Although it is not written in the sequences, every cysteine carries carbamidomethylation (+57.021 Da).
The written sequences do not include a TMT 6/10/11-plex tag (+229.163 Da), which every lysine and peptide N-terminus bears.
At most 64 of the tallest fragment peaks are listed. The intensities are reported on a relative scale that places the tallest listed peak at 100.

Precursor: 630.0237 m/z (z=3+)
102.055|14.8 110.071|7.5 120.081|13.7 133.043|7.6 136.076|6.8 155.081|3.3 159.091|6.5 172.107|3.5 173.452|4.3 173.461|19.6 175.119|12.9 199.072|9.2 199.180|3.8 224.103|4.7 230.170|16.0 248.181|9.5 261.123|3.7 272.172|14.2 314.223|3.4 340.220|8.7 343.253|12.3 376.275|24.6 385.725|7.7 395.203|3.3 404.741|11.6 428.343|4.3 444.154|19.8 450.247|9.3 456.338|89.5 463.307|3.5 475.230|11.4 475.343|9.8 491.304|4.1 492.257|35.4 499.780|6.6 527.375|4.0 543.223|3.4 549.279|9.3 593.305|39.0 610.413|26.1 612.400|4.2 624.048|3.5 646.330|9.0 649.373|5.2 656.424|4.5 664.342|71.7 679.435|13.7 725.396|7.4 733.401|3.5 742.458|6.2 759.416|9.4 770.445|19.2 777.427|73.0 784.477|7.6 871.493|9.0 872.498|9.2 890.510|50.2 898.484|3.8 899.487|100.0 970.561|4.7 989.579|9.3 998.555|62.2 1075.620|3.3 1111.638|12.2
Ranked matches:
1. LIPGCEVILATPYGR (prob. 99%)
Mods: only the fixed ones
Chemical formula: C83[13C]4H143N20[15N]O23S
Monoisotopic mass: 1887.0491 Da
Error: +0.1 ppm
Cleavages seen: 12 of 14
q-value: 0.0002
Taxon: Homo sapiens
Residues the ladder does not order: P3-G4, Y13-G14
What each peak is: {"y1 +R": 175.119, "y3 +YG": 395.203, "y4 +P": 492.257, "y5 +T": 593.305, "y6 +A": 664.342, "y7 +L": 777.427, "y8 +I": 890.510, "y9 +V": 989.579, "b1 +L": 343.253, "b2 +I": 456.338, "b4 +PG": 610.413, "b5 +C": 770.445, "b6 +E": 899.487, "b7 +V": 998.555, "b8 +I": 1111.638, "y4-NH3": 475.230, "y6-H2O": 646.330, "y7-H2O": 759.416, "y8-H2O": 872.498, "a2": 428.343, "a6": 871.493, "a7": 970.561, "internal PG": 155.081, "internal PY": 261.123, "internal PGCE": 444.154, "internal PGCEV": 543.223, "Imm-E": 102.055, "Imm-C(cam)": 133.043, "Imm-Y": 136.076, "tag ion": 230.170}

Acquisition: The sample derives from Homo sapiens. Experimental condition: material: sperm from semen; clinical group: normal. Protease used: trypsin. The instrument in this experiment was Orbitrap Fusion; ions were fragmented by HCD.